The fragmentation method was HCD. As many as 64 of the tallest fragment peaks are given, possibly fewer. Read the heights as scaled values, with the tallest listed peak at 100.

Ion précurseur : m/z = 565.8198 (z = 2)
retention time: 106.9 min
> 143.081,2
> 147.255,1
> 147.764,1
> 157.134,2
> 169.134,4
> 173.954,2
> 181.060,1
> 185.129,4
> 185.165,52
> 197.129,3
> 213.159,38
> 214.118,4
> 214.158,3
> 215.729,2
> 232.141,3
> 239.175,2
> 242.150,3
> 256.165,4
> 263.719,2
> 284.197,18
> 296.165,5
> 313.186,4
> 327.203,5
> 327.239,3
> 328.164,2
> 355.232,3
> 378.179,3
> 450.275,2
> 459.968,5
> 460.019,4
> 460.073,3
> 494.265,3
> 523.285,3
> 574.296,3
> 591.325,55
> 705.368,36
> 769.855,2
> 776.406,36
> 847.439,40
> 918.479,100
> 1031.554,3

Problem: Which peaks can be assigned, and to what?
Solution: y_9 (918.48) | y_5 (591.33) | a_2 (185.17) | y_8 (847.44) | b_2 (213.16) | y_6 (705.37) | y_7 (776.41) | b_3 (284.20) | y_5^2 (296.17) | internal LAAA (327.20) | internal LA (185.13) | internal AAA (214.12) | internal LAA (256.17) | internal PV-CO (169.13) | y_5-NH3 (574.30) | a_4 (327.24) | y_2 (232.14) | b_4 (355.23) | internal PV (197.13) | y_10 (1031.55) | b_6-NH3 (523.29) | y_4 (494.27) | y_3-NH3 (378.18) | internal LA-CO (157.13) | internal AA (143.08) | internal AAAN (328.16)

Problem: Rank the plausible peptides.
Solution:
* VLAAANPVYGR	99%